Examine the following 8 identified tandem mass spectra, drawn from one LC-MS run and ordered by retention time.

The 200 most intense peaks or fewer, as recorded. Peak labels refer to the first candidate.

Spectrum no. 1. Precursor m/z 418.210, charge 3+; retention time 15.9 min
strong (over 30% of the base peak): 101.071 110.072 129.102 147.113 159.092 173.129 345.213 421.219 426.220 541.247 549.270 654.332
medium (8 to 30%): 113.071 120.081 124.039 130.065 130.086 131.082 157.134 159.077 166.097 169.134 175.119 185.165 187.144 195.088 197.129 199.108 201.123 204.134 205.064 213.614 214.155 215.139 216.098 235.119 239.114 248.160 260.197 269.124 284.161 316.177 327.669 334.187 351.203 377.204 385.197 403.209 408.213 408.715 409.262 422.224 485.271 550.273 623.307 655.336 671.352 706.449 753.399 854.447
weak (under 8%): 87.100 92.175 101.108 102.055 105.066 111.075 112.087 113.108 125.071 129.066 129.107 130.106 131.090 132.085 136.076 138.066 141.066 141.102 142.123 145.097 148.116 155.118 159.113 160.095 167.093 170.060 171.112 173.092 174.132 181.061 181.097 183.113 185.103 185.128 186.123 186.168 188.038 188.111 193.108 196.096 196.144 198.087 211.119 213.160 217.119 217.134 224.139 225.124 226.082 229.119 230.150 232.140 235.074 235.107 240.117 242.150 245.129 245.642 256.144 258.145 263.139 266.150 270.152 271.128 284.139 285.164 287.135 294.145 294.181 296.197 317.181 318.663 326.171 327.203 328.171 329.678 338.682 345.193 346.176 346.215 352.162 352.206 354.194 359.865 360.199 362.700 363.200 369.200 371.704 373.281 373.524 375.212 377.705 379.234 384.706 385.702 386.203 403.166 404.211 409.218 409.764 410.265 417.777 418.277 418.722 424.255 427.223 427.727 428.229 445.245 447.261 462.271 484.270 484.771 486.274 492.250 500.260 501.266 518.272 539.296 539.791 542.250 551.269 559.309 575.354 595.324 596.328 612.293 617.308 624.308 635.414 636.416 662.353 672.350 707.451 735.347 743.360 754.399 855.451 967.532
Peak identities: 101.108 imm(K), 110.072 imm(H), 111.075 imm(H) 13C, 129.102 y1-H2O, 130.086 y1-NH3, 131.090 y1-NH3 13C, 147.113 y1, 148.116 y1 13C, 159.092 imm(W), 160.095 imm(W) 13C, 230.150 y2-H2O, 235.119 b2, 248.160 y2, 266.150 int(PVS-H2O), 284.161 int(PVS), 285.164 int(PVS) 13C, 316.177 b3-H2O, 317.181 b3-H2O 13C, 327.203 y3-H2O, 334.187 b3, 345.213 y3, 346.215 y3 13C, 403.166 int(GM[Oxidation]PT), 403.209 b4-H2O, 404.211 b4-H2O 13C, 421.219 b4, 422.224 b4 13C, 485.271 y5-CH4SO, 486.274 y5-CH4SO 13C, 492.250 y4, 500.260 b5-H2O, 518.272 b5, 549.270 y5, 550.273 y5 13C, 671.352 y6-CH4SO, 672.350 y6-CH4SO 13C, 735.347 y6, 743.360 b7-H2O
Rank 1: HPVSPWGM[Oxidation]PTK
Conf.: 99%
Molecular formula: C57H85N15O15S; Explained intensity: 36%; Cleavages seen: 9 of 10; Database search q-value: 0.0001
Likely interfering peptide: ASQLTVIDGHGR (3+, m/z 418.56): 159.077 b2, 175.119 y1, 232.140 y2, 287.135 b3, 369.200 y3, 426.220 y4, 501.266 b5, 541.247 y5, 654.332 y6, 753.399 y7, 854.447 y8, 967.532 y9

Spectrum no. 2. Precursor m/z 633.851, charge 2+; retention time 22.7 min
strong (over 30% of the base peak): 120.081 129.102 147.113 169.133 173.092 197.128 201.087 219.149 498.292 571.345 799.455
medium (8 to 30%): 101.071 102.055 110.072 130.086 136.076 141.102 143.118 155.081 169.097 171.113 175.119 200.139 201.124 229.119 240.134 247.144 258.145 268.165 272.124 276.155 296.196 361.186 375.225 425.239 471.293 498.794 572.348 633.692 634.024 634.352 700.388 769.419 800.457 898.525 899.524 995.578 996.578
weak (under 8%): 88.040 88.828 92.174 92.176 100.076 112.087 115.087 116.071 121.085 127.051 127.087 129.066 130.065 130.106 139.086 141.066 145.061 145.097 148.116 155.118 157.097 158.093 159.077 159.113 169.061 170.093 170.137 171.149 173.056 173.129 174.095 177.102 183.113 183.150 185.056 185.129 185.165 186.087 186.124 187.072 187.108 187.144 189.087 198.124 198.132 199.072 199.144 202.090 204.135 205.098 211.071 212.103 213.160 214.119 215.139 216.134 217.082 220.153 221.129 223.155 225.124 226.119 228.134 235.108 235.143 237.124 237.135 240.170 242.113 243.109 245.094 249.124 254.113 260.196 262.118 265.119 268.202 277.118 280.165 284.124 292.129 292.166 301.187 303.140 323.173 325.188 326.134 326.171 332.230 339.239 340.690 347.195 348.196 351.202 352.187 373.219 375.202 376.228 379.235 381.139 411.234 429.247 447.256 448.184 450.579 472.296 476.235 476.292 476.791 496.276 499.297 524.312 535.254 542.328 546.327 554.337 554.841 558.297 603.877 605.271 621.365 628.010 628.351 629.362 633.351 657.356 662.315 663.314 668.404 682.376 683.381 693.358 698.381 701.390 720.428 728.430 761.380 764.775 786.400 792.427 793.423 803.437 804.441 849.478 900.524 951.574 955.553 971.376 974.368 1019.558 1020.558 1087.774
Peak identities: 102.055 imm(E), 129.102 y1-H2O, 130.086 y1-NH3, 130.106 y1-H2O 13C, 147.113 y1, 148.116 y1 13C, 173.092 a2, 174.095 a2 13C, 201.087 b2, 202.090 b2 13C, 254.113 b3-H2O, 258.145 y2-H2O, 268.165 int(APV), 272.124 b3, 276.155 y2, 296.196 int(PVV), 326.171 int(VEP), 375.225 y3, 376.228 y3 13C, 425.239 int(PVVE), 498.292 y9(2+), 498.794 y9(2+) 13C, 499.297 y9(2+) 13C2, 571.345 y5, 572.348 y5 13C, 621.365 int(PVVEPV), 682.376 y6-H2O, 683.381 y6-H2O 13C, 700.388 y6, 701.390 y6 13C, 799.455 y7, 800.457 y7 13C, 898.525 y8, 899.524 y8 13C, 900.524 y8 13C2, 995.578 y9, 996.578 y9 13C
Rank 1: AEAPVVEPVVEK
Conf.: 99%
Molecular formula: C57H95N13O19; Explained intensity: 43%; Cleavages seen: 9 of 11; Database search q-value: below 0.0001

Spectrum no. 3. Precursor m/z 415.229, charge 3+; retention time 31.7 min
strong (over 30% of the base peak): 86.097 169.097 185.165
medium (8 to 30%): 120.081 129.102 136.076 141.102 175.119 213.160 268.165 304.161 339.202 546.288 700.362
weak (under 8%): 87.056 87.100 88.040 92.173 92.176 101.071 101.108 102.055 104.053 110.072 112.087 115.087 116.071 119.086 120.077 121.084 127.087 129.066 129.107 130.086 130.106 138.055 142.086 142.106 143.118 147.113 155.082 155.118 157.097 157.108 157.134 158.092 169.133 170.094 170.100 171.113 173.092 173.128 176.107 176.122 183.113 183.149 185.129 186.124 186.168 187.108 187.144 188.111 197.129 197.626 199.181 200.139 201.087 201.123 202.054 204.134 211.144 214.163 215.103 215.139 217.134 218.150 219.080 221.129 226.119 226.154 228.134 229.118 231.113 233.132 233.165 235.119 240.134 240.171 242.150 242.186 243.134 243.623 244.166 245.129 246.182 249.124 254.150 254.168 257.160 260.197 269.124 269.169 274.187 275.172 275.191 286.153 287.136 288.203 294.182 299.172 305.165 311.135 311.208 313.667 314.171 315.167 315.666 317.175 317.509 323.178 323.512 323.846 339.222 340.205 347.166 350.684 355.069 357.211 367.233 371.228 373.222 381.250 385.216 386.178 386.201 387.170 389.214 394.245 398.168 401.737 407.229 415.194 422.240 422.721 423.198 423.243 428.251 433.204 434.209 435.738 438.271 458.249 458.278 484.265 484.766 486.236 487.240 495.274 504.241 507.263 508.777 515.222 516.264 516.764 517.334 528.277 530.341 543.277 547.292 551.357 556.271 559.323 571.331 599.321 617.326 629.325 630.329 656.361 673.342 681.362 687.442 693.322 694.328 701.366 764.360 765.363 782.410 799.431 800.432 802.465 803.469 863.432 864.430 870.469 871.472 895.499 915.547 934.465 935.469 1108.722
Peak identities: 86.097 imm(L/I), 87.100 imm(L/I) 13C, 102.055 imm(E), 104.053 imm(M), 112.087 imm(R-NH3), 141.102 int(PA-CO), 142.106 int(PA-CO) 13C, 143.118 int(AV-CO), 157.108 y1-H2O, 158.092 y1-NH3, 169.097 int(PA), 170.100 int(PA) 13C, 171.113 int(AV), 175.119 y1, 176.122 y1 13C, 183.149 int(LP-CO), 185.165 a2, 186.168 a2 13C, 211.144 int(LP), 213.160 b2, 214.163 b2 13C, 215.139 int(LE-CO), 219.080 int(AM[Oxidation]), 242.150 int(AVA), 243.134 int(LE), 268.165 int(PAV), 269.169 int(PAV) 13C, 286.153 y2-H2O, 287.136 y2-NH3, 304.161 y2, 305.165 y2 13C, 315.167 y5-CH4SO(2+), 315.666 y5-CH4SO(2+) 13C, 339.202 int(PAVA), 340.205 int(PAVA) 13C, 347.166 y5(2+), 381.250 b4, 415.194 y3-H2O, 433.204 y3, 434.209 y3 13C, 484.265 y9-CH4SO(2+), 484.766 y9-CH4SO(2+) 13C, 486.236 int(PAVAM[Oxidation]), 487.240 int(PAVAM[Oxidation]) 13C, 507.263 y9-H2O(2+), 516.264 y9(2+), 516.764 y9(2+) 13C, 528.277 y4-H2O, 546.288 y4, 547.292 y4 13C, 551.357 b6, 599.321 int(PAVAM[Oxidation]L), 629.325 y5-CH4SO, 630.329 y5-CH4SO 13C, 693.322 y5, 694.328 y5 13C, 700.362 y6-CH4SO, 701.366 y6-CH4SO 13C, 764.360 y6, 765.363 y6 13C, 799.431 y7-CH4SO, 800.432 y7-CH4SO 13C, 863.432 y7, 864.430 y7 13C, 870.469 y8-CH4SO, 871.472 y8-CH4SO 13C, 934.465 y8, 935.469 y8 13C
Rank 1: VLPAVAM[Oxidation]LEER
Conf.: 99%
Molecular formula: C54H94N14O17S; Explained intensity: 63%; Cleavages seen: 9 of 10; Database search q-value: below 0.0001

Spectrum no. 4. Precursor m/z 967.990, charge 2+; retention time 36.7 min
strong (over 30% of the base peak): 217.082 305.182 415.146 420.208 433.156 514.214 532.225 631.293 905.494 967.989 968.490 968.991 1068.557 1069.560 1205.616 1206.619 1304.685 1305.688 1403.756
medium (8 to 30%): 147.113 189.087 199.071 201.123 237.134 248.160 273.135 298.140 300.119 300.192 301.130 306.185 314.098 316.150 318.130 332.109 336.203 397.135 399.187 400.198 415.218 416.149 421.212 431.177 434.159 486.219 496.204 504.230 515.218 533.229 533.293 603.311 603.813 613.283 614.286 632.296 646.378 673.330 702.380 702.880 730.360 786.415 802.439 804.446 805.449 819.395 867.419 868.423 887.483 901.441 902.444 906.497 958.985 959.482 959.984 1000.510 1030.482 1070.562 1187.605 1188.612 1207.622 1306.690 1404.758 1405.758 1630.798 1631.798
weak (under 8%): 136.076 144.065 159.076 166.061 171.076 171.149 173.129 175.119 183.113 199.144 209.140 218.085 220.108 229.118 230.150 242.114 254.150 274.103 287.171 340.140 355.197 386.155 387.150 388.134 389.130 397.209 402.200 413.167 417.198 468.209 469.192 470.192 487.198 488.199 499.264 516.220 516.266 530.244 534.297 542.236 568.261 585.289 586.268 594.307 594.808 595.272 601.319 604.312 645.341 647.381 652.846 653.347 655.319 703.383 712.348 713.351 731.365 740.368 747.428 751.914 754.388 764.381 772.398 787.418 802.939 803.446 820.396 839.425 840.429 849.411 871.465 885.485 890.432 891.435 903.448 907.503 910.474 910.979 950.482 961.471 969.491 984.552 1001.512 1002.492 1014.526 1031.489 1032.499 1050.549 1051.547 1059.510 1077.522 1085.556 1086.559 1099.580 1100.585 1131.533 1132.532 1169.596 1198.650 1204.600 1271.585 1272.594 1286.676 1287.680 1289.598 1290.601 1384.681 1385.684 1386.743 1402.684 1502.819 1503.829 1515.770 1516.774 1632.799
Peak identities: 136.076 imm(Y), 147.113 y1, 159.076 int(TG), 171.149 int(VV-CO), 173.129 int(TV-CO), 183.113 int(TV-H2O), 189.087 a2, 199.071 b2-H2O, 199.144 int(VV), 201.123 int(TV), 209.140 int(VH-CO), 217.082 b2, 218.085 b2 13C, 229.118 int(ID), 230.150 y2-H2O, 237.134 int(VH), 248.160 y2, 273.135 int(HY-CO), 274.103 int(DGT), 287.171 y3-H2O, 298.140 int(DTV-H2O), 300.119 int(TDT-H2O), 300.192 int(TVV), 301.130 int(HY), 305.182 y3, 306.185 y3 13C, 314.098 b3-H2O, 316.150 int(DTV), 318.130 int(TDT), 332.109 b3, 336.203 int(VVH), 400.198 int(VHY), 402.200 y4-H2O, 415.146 b4-H2O, 415.218 int(DTVV), 416.149 b4-H2O 13C, 417.198 int(TDTV), 420.208 y4, 421.212 y4 13C, 433.156 b4, 434.159 b4 13C, 499.264 int(VVHY), 504.230 a5, 514.214 b5-H2O, 515.218 b5-H2O 13C, 516.220 b5-H2O 13C2, 516.266 y5-NH3, 532.225 b5, 533.229 b5 13C, 533.293 y5, 534.297 y5 13C, 594.307 y11-H2O(2+), 594.808 y11-H2O(2+) 13C, 603.311 y11(2+), 603.813 y11(2+) 13C, 604.312 y11(2+) 13C2, 613.283 b6-H2O, 614.286 b6-H2O 13C, 631.293 b6, 632.296 b6 13C, 646.378 y6, 647.381 y6 13C, 652.846 y12(2+), 653.347 y12(2+) 13C, 702.380 y13(2+), 702.880 y13(2+) 13C, 703.383 y13(2+) 13C2, 712.348 b7-H2O, 713.351 b7-H2O 13C, 730.360 b7, 731.365 b7 13C, 747.428 y7, 751.914 y14(2+), 802.439 y15(2+), 802.939 y15(2+) 13C, 803.446 y15(2+) 13C2, 804.446 y8, 805.449 y8 13C, 839.425 a8, 840.429 a8 13C, 849.411 b8-H2O, 867.419 b8, 868.423 b8 13C, 887.483 y9-H2O, 905.494 y9, 906.497 y9 13C, 907.503 y9 13C2, 910.474 y17(2+), 910.979 y17(2+) 13C, 958.985 precursor-H2O(2+), 959.482 precursor-H2O(2+) 13C, 959.984 precursor-H2O(2+) 13C2, 967.989 precursor(2+), 968.490 precursor(2+) 13C, 968.991 precursor(2+) 13C2, 969.491 precursor(2+) 13C3, 1002.492 a9, 1030.482 b9, 1031.489 b9 13C, 1032.499 b9 13C2, 1050.549 y10-H2O, 1051.547 y10-H2O 13C, 1068.557 y10, 1069.560 y10 13C, 1070.562 y10 13C2, 1131.533 b10, 1132.532 b10 13C, 1187.605 y11-H2O, 1188.612 y11-H2O 13C, 1205.616 y11, 1206.619 y11 13C, 1207.622 y11 13C2, 1271.585 b12-H2O, 1272.594 b12-H2O 13C, 1286.676 y12-H2O, 1287.680 y12-H2O 13C, 1289.598 b12, 1290.601 b12 13C, 1304.685 y12, 1305.688 y12 13C, 1306.690 y12 13C2, 1384.681 b13-H2O, 1385.684 b13-H2O 13C, 1402.684 b13, 1403.756 y13, 1404.758 y13 13C, 1405.758 y13 13C2, 1502.819 y14, 1503.829 y14 13C, 1515.770 b14, 1516.774 b14 13C, 1630.798 b15, 1631.798 b15 13C, 1632.799 b15 13C2
Rank 1: DTDTVVVHYTGTLIDGTK
Conf.: 99%
Molecular formula: C84H135N21O31; Explained intensity: 86%; Cleavages seen: 17 of 17; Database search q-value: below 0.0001

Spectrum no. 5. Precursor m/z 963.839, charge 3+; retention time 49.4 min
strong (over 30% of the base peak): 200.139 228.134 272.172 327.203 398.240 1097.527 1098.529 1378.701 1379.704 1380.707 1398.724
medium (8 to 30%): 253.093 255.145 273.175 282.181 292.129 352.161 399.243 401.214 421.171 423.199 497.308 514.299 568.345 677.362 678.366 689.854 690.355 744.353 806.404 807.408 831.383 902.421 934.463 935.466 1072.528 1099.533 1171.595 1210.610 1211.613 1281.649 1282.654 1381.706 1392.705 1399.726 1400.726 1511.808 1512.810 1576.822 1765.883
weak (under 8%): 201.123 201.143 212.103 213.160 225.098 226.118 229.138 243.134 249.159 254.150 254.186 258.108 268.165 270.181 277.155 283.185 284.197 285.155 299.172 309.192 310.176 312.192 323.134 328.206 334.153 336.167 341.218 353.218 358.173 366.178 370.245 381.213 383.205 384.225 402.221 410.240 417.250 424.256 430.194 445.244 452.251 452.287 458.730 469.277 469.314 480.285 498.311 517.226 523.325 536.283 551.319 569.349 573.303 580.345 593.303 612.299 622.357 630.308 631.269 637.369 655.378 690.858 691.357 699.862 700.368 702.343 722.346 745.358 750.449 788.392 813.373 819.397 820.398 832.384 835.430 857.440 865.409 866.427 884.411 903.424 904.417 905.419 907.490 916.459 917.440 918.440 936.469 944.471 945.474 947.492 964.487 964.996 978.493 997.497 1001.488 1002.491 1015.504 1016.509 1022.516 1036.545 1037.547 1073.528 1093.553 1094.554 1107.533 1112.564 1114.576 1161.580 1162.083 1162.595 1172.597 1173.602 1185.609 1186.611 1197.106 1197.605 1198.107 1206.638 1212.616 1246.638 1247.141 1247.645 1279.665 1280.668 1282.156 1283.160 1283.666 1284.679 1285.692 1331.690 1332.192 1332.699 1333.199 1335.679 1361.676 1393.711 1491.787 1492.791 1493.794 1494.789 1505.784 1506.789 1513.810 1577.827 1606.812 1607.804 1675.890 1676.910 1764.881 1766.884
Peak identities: 200.139 a2, 201.123 int(SL), 201.143 a2 13C, 213.160 int(IV), 228.134 b2, 229.138 b2 13C, 243.134 int(IE), 249.159 int(IY-CO), 255.145 y2-NH3, 258.108 int(QE), 270.181 int(VAV), 272.172 y2, 273.175 y2 13C, 277.155 int(IY), 282.181 int(IPA), 283.185 int(IPA) 13C, 284.197 int(IVA), 292.129 int(YQ), 309.192 b3-H2O, 310.176 b3-NH3, 327.203 b3, 328.206 b3 13C, 341.218 int(VAVA), 358.173 int(NDK), 370.245 a4, 381.213 b4-NH3, 383.205 y3-H2O, 398.240 b4, 399.243 b4 13C, 401.214 y3, 402.221 y3 13C, 421.171 int(YQE), 430.194 int(SLND), 445.244 int(PAIY), 458.730 y7-H2O(2+), 469.314 a5, 480.285 b5-NH3, 497.308 b5, 498.311 b5 13C, 514.299 y4, 551.319 b6-NH3, 568.345 b6, 569.349 b6 13C, 573.303 int(PAIYQ), 637.369 b7-H2O, 655.378 b7, 677.362 y5, 678.366 y5 13C, 689.854 y11(2+), 690.355 y11(2+) 13C, 690.858 y11(2+) 13C2, 691.357 y11(2+) 13C3, 699.862 b14(2+), 700.368 b14(2+) 13C, 702.343 int(PAIYQE), 750.449 b8-H2O, 788.392 y6-H2O, 806.404 y6, 807.408 y6 13C, 916.459 y7-H2O, 917.440 y7-NH3, 918.440 y7-NH3 13C, 934.463 y7, 935.466 y7 13C, 936.469 y7 13C2, 1097.527 y8, 1098.529 y8 13C, 1099.533 y8 13C2, 1161.580 y20(2+), 1162.083 y20(2+) 13C, 1197.106 y21(2+), 1197.605 y21(2+) 13C, 1198.107 y21(2+) 13C2, 1210.610 y9, 1211.613 y9 13C, 1212.616 y9 13C2, 1246.638 y22(2+), 1247.141 y22(2+) 13C, 1247.645 y22(2+) 13C2, 1281.649 y10, 1282.654 y10 13C, 1283.666 y10 13C2, 1284.679 y10 13C3, 1331.690 y24(2+), 1332.192 y24(2+) 13C, 1332.699 y24(2+) 13C2, 1333.199 y24(2+) 13C3, 1361.676 y11-NH3, 1378.701 y11, 1379.704 y11 13C, 1380.707 y11 13C2, 1381.706 y11 13C3, 1398.724 b14, 1399.726 b14 13C, 1400.726 b14 13C2, 1491.787 y12, 1492.791 y12 13C, 1493.794 y12 13C2, 1494.789 y12 13C3, 1511.808 b15, 1512.810 b15 13C, 1513.810 b15 13C2, 1606.812 y13, 1607.804 y13 13C, 1764.881 y15, 1765.883 y15 13C, 1766.884 y15 13C2
Rank 1: NIVAVASLNDKGTDIPAIYQEYIEPR
Conf.: 99%
Molecular formula: C129H205N33O42; Explained intensity: 75%; Cleavages seen: 19 of 25; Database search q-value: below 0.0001
Likely interfering peptide: DHVALGELADGLDFASAVK (2+, m/z 964.49): 253.093 b2, 352.161 b3, 423.199 b4, 536.283 b5, 593.303 b6, 622.357 y6, 722.346 b7, 835.430 b8, 907.490 y9, 1022.516 y10, 1093.553 y11, 1206.638 y12, 1335.679 y13, 1392.705 y14, 1505.784 y15, 1576.822 y16, 1675.890 y17

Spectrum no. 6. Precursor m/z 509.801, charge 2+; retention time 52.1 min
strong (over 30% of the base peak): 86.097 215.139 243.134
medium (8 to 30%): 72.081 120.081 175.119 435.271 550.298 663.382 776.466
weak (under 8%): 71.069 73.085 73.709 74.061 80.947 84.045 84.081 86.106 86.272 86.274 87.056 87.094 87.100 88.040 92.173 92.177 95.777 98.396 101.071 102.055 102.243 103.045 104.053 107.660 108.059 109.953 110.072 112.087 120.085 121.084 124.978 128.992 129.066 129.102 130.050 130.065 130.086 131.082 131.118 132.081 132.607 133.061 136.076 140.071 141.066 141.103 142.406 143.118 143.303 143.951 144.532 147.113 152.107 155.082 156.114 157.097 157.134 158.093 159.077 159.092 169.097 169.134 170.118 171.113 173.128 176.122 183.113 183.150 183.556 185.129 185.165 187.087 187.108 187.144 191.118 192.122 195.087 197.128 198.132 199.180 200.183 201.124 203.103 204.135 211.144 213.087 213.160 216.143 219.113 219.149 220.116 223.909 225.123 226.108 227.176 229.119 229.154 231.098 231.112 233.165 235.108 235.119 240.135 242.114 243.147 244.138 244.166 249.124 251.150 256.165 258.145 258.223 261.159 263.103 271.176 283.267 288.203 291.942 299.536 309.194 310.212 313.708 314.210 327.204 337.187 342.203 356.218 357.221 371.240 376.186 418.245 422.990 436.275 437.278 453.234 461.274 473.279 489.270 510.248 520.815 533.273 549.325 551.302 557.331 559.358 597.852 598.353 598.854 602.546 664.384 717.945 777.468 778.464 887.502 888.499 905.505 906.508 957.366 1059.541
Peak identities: 84.045 imm(E-H2O), 86.097 imm(L/I), 88.040 imm(D), 102.055 imm(E), 112.087 imm(R-NH3), 120.081 imm(F), 121.084 imm(F) 13C, 158.093 y1-NH3, 175.119 y1, 176.122 y1 13C, 199.180 int(LI-CO), 200.183 int(LI-CO) 13C, 201.124 int(ID-CO), 215.139 a2, 216.143 a2 13C, 225.123 b2-H2O, 227.176 int(LI), 229.119 int(ID), 233.165 int(FI-CO), 235.108 int(DF-CO), 243.134 b2, 244.138 b2 13C, 261.159 int(FI), 263.103 int(DF), 271.176 y2-NH3, 288.203 y2, 342.203 int(LID), 356.218 b3, 357.221 b3 13C, 376.186 int(IDF), 418.245 y3-NH3, 435.271 y3, 436.275 y3 13C, 437.278 y3 13C2, 489.270 int(LIDF), 533.273 y4-NH3, 550.298 y4, 551.302 y4 13C, 663.382 y5, 664.384 y5 13C, 776.466 y6, 777.468 y6 13C, 778.464 y6 13C2, 887.502 y7-H2O, 888.499 y7-H2O 13C, 905.505 y7, 906.508 y7 13C
Rank 1: LELIDFIR
Conf.: 99%
Molecular formula: C48H79N11O13; Explained intensity: 75%; Cleavages seen: 7 of 7; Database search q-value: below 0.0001

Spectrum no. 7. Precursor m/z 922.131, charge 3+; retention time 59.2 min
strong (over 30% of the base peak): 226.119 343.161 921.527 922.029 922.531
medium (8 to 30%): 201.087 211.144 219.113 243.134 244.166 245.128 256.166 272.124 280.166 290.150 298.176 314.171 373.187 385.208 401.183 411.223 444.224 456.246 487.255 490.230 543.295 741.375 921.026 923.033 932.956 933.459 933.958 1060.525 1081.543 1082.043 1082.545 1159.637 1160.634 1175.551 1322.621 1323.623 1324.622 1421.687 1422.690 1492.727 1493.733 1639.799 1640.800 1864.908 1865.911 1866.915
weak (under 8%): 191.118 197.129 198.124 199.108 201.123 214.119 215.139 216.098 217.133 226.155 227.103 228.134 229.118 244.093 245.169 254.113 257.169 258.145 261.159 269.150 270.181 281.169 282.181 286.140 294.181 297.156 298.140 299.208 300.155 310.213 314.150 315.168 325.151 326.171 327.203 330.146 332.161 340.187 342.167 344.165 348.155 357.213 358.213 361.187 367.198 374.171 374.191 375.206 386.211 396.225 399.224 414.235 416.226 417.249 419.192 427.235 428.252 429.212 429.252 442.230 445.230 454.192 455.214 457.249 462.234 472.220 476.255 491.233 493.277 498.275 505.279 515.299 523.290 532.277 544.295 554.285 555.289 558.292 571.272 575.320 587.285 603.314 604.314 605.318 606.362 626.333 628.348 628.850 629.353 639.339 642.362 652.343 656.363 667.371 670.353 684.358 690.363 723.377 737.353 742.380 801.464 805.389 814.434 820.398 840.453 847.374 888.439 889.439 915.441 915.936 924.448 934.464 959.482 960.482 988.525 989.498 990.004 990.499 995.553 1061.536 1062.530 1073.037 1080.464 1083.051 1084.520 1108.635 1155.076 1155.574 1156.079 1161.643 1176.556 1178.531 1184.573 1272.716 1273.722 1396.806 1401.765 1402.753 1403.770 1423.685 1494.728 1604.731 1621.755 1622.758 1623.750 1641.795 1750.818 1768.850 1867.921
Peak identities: 226.155 y2-H2O, 244.166 y2, 245.169 y2 13C, 256.166 b3, 257.169 b3 13C, 280.166 int(PSL-H2O), 281.169 int(PSL-H2O) 13C, 298.176 int(PSL), 314.150 int(FPS-H2O), 314.171 int(AIE), 330.146 int(TMP), 332.161 int(FPS), 348.155 int(EAF), 357.213 a4, 367.198 b4-H2O, 373.187 int(PQF), 374.191 int(PQF) 13C, 375.206 y3, 385.208 b4, 386.211 b4 13C, 428.252 a5, 444.224 int(PQFA), 445.230 int(PQFA) 13C, 456.246 b5, 457.249 b5 13C, 476.255 y4, 523.290 int(PSLPQ), 543.295 int(PQFAV), 544.295 int(PQFAV) 13C, 575.320 a6, 587.285 y5-NH3, 603.314 b6, 604.314 y5, 605.318 y5 13C, 670.353 int(PSLPQF), 690.363 int(PQFAVF), 741.375 y6, 742.380 y6 13C, 820.398 y14(2+), 888.439 y7, 889.439 y7 13C, 924.448 y16-NH3(2+), 932.956 y16(2+), 933.459 y16(2+) 13C, 933.958 y16(2+) 13C2, 934.464 y16(2+) 13C3, 959.482 y8, 960.482 y8 13C, 989.498 y17(2+), 990.004 y17(2+) 13C, 990.499 y17(2+) 13C2, 1060.525 y9, 1061.536 y9 13C, 1062.530 y9 13C2, 1073.037 y19-NH3(2+), 1081.543 y19(2+), 1082.043 y19(2+) 13C, 1082.545 y19(2+) 13C2, 1083.051 y19(2+) 13C3, 1155.076 y20(2+), 1155.574 y20(2+) 13C, 1156.079 y20(2+) 13C2, 1175.551 y10, 1176.556 y10 13C, 1322.621 y11, 1323.623 y11 13C, 1324.622 y11 13C2, 1421.687 y12, 1422.690 y12 13C, 1423.685 y12 13C2, 1492.727 y13, 1493.733 y13 13C, 1494.728 y13 13C2, 1639.799 y14, 1640.800 y14 13C, 1641.795 y14 13C2, 1750.818 y15-NH3, 1864.908 y16, 1865.911 y16 13C, 1866.915 y16 13C2, 1867.921 y16 13C3
Rank 1: AAIEAFPSLPQFAVFDTAFHQTMPK
Conf.: 99%
Molecular formula: C130H190N30O35S; Explained intensity: 44%; Cleavages seen: 19 of 24; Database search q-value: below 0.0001
Likely interfering peptide: GDLGVEIPVEEVIFAQK (2+, m/z 922.00): 286.140 b3, 343.161 b4, 442.230 b5, 493.277 y4, 571.272 b6, 606.362 y5, 684.358 b7, 1159.637 y10, 1272.716 y11, 1401.765 y12

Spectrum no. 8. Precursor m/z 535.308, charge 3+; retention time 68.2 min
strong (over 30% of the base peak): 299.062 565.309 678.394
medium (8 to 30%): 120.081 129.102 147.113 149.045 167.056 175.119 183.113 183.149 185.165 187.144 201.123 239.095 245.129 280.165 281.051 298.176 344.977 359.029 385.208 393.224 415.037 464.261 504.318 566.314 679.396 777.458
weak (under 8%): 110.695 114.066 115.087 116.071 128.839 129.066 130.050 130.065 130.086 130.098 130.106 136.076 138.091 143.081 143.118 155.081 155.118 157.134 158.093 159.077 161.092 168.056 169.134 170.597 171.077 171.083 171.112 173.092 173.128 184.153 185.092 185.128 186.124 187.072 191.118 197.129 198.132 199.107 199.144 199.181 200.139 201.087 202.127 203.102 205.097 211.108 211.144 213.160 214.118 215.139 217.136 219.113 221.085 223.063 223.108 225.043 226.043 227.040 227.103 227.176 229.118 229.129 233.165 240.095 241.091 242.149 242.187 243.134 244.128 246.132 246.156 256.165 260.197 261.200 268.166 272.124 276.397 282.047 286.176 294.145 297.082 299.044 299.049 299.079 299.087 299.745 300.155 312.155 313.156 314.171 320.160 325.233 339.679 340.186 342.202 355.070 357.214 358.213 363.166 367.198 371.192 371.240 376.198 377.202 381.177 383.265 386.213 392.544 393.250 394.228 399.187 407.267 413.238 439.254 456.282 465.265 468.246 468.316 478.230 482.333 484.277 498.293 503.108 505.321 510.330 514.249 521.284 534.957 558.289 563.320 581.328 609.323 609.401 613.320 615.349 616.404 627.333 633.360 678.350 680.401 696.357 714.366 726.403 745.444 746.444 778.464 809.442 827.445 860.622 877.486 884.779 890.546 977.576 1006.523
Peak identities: 120.081 imm(F), 158.093 y1-NH3, 175.119 y1, 201.123 a2, 202.127 a2 13C, 211.108 b2-H2O, 229.118 b2, 229.129 y2-NH3, 246.156 y2, 268.166 int(ITA-H2O), 280.165 int(SPL-H2O), 286.176 int(ITA), 298.176 int(SPL), 312.155 b3-H2O, 313.156 b3-H2O 13C, 320.160 int(TAF), 376.198 y3-NH3, 393.224 y3, 394.228 y3 13C, 399.187 b4-H2O, 464.261 y4, 465.265 y4 13C, 510.330 int(PLSLV), 514.249 b5, 565.309 y5, 566.314 y5 13C, 609.323 b6-H2O, 627.333 b6, 678.394 y6, 679.396 y6 13C, 680.401 y6 13C2, 696.357 b7-H2O, 714.366 b7, 777.458 y7, 778.464 y7 13C, 809.442 b8-H2O, 827.445 b8, 890.546 y8, 977.576 y9
Rank 1: EVTSPLSLVITAFAR
Conf.: 99%
Molecular formula: C73H122N18O22; Explained intensity: 34%; Cleavages seen: 11 of 14; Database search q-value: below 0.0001
Likely interfering peptide: LAAEVLEMIEPFIK (3+, m/z 534.97): 147.113 y1, 185.128 b2, 256.165 b3, 260.197 y2, 385.208 b4, 407.267 y3, 484.277 b5, 504.318 y4, 633.360 y5, 726.403 b7, 746.444 y6, 877.486 y7, 1006.523 y8

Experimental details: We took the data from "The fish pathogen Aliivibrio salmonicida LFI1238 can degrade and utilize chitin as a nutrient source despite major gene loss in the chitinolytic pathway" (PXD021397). The sample is from Aliivibrio salmonicida LFI1238. Experimental condition: strain: LFI1238; medium: minimal medium with 1% beta-chitin as sole carbon source; time: mid-exponential phase. enzyme=trypsin. Mass spectrometer: Q Exactive. Fragmentation method: HCD.